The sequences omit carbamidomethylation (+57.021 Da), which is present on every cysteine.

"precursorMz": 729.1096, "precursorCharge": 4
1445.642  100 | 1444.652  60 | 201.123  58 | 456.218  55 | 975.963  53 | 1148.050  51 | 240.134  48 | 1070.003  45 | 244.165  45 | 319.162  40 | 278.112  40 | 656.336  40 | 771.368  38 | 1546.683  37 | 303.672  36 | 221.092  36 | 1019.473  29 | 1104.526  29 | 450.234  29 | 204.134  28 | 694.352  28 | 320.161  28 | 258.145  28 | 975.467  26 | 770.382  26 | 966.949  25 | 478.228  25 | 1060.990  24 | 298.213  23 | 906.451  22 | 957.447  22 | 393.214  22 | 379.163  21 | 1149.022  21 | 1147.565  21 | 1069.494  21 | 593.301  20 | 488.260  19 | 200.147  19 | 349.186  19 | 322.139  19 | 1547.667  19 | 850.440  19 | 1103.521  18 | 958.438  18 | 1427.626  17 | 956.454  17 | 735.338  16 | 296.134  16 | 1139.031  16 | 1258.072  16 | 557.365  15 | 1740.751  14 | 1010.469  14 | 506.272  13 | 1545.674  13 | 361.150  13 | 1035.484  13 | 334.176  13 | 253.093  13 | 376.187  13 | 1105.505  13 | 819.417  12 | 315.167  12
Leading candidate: VVVTGYGVTSPIGHTPEDFWN[Deamidated]SLHDGK
Conf.: 0.95
PTMs: deamidation on N21 | Monoisotopic mass: 2912.3981 Da | Bonds covered: 16 of 26 | Protein's organism: Streptococcus mutans | Observed mass: 2912.409 Da
Assigned peaks: 204.134 = y2, 319.162 = y3, 456.218 = y4, 656.336 = y6, 771.368 = y7, 957.447 = y8, 1104.526 = y9, 1445.642 = y12, 1546.683 = y13, 1740.751 = y15, 975.963 = y17++, 1019.473 = y18++, 1070.003 = y19++, 1148.050 = y21++, 1258.072 = y23++, 298.213 = b3, 320.161 = y6-NH3++, 1427.626 = y12-H2O, 966.949 = y17-H2O++, 1010.469 = y18-H2O++, 1060.990 = y19-H2O++, 1139.031 = y21-H2O++, 201.123 = internal-VT, 221.092 = internal-GY, 240.134 = internal-VTG-H2O, 253.093 = internal-HD, 258.145 = internal-VTG, 278.112 = internal-GYG, 296.134 = internal-GHT, 322.139 = internal-TGY, 379.163 = internal-TGYG, 506.272 = internal-PIGHT

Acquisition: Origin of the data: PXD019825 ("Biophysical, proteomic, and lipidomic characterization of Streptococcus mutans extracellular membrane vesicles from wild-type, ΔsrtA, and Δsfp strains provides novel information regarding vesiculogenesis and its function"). The sample was taken from Streptococcus mutans serotype C. The sample: material: cytoplasmic membrane; medium: Terleckyj defined medium; genotype: wild type. Enzymatic digestion was performed using trypsin. Mass spectrometer: Q Exactive HF.